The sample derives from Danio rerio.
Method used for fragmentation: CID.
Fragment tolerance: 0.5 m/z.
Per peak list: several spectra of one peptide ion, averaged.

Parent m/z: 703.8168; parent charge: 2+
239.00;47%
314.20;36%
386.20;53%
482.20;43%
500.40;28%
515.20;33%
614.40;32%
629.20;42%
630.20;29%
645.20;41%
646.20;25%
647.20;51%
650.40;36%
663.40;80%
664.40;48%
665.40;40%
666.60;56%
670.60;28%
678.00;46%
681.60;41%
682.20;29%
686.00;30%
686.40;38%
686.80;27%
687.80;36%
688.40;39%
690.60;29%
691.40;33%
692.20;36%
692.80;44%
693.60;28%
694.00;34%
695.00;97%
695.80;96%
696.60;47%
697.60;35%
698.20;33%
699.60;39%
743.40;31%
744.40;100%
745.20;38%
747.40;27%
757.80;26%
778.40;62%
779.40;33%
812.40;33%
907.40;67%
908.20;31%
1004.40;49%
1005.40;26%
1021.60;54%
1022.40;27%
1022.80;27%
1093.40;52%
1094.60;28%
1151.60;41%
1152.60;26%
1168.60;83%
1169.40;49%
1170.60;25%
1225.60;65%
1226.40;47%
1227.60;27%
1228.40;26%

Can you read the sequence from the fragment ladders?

Taking the precursor at m/z 703.8168 with its charge of 2+, we get a neutral mass of 1405.619 Da.

y ladder from the C-terminus, baseline water + proton = 19.018:
y2 239.00: +219.98 = possibly G + Y (order not shown)
y3 386.20: +147.20 = F
y4 515.20: +129.00 = E
y5 629.20: +114.00 = N
y6 744.40: +115.20 = D
y7 907.40: +163.00 = Y
y8 1093.40: +186.00 = W
MH+ - last y ion: 313.23 = a gap, not read here

Starting from a proton (1.007), the b series reads from the N-terminus:
b? 314.20: +313.19 = a gap, not read here
b? 500.40: +186.20 = W
b? 663.40: +163.00 = Y
b? 778.40: +115.00 = D
b? 1021.60: +243.20 = possibly D + K/Q, or E + N, or G + W, or R + S (order not shown)
b? 1168.60: +147.00 = F
b? 1225.60: +57.00 = G
Final b -> MH+ less water: 163.02 = Y

Reading, N- to C-terminus: <gap 313.19>WYDNEFGY (unresolved stretches are given as masses).

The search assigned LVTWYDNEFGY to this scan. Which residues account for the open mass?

313.19: LVT, 313.200 by calculation
Total: 1405.619 Da calculated, 1405.619 Da from the precursor.

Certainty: 99%
Fragment matches: y2 = 239.00; b3 = 314.20; y3 = 386.20; b4 = 500.40; y4 = 515.20; y5 = 629.20; b5 = 663.40; p-H2O^2 = 695.00; y6 = 744.40; b6 = 778.40; b6 iso1 = 779.40; y7 = 907.40; b8 = 1021.60; b8 iso1 = 1022.40; y8 = 1093.40; y8 iso1 = 1094.60; b9 = 1168.60; b9 iso1 = 1169.40; b10 = 1225.60; b10 iso1 = 1226.40